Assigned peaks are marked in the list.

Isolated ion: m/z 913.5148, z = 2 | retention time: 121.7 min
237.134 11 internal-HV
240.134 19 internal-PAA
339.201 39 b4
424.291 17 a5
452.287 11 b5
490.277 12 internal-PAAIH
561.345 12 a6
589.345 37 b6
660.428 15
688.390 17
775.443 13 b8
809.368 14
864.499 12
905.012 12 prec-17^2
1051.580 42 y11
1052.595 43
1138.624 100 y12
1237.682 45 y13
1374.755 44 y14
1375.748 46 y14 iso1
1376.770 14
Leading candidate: VPAAIHVSPEAIAGGPLAR (prob. 90%)
Modifications: none | Molecular formula: C82H136N24O23 | Calculated mass: 1825.0210 Da | Intensity explained: 80% | Observed mass: 1825.015 Da | Order taken from the database: V1-A4, P9-R19

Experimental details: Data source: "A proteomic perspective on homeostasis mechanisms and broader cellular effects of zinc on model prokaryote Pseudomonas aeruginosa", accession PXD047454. Sample species: Pseudomonas aeruginosa PAO1. Proteins were cut into peptides with trypsin. Mass spectrometer used: Q Exactive.